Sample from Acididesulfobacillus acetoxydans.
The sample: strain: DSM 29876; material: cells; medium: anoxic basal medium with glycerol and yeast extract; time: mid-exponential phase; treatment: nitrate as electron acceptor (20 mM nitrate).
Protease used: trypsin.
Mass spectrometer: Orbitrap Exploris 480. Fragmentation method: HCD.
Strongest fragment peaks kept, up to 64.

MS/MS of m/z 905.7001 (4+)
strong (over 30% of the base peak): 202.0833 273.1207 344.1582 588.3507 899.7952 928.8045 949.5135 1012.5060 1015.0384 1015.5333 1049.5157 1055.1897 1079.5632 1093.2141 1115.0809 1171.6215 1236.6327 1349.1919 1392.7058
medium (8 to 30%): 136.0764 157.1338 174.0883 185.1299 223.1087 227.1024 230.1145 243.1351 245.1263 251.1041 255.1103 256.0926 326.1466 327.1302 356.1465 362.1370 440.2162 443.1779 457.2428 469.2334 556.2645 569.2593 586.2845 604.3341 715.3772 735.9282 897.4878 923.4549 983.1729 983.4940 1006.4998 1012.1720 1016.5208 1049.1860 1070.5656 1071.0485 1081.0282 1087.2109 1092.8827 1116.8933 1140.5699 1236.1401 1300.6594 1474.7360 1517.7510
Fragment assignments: 136.0764 Y immonium, 157.1338 int AL-CO, 174.0883 a(2), 185.1299 int AL, 202.0833 b(2), 223.1087 int SY-CO, 227.1024 int PE, 230.1145 int SAA, 243.1351 int LE, 245.1263 a(3), 251.1041 int SY, 255.1103 b(3)-H2O, 256.0926 b(3)-NH3, 273.1207 b(3), 326.1466 b(4)-H2O, 327.1302 b(4)-NH3, 344.1582 b(4), 356.1465 int PEE, 440.2162 b(5)-NH3, 443.1779 int SPEE, 457.2428 b(5), 469.2334 int PEEL, 569.2593 b(6)-NH3, 586.2845 b(6), 588.3507 y(5), 604.3341 y(16)(3+), 735.9282 y(13)(2+), 897.4878 y(16)-NH3(2+), 899.7952 y(24)(3+), 928.8045 y(25)(3+), 949.5135 y(17)(2+), 983.1729 y(26)(3+), 1012.1720 y(27)(3+), 1012.5060 y(27)(3+) 13C, 1015.0384 y(18)(2+), 1015.5333 y(18)(2+) 13C, 1055.1897 y(28)(3+), 1070.5656 y(19)-H2O(2+), 1071.0485 y(19)-NH3(2+), 1079.5632 y(19)(2+), 1092.8827 y(29)(3+), 1093.2141 y(29)(3+) 13C, 1115.0809 y(20)(2+), 1171.6215 y(21)(2+), 1236.1401 y(22)(2+), 1236.6327 y(22)(2+) 13C, 1300.6594 y(23)(2+), 1349.1919 y(24)(2+), 1392.7058 y(25)(2+), 1517.7510 y(27)(2+)
Leading candidate: NSAALESYSPEELAEMSPQDAERLGIKDGERVK (confidence 0.99)
Molecular formula: C152H247N43O57S
Precursor mass error: +6.7 ppm
Explained intensity: 87%
Backbone bonds with an ion: 18 of 32
Source protein: Formate dehydrogenase (DEACI_0613, A0A8S0WMR2)
Protein's organism: Acididesulfobacillus acetoxydans
Neutral mass: 3618.771 Da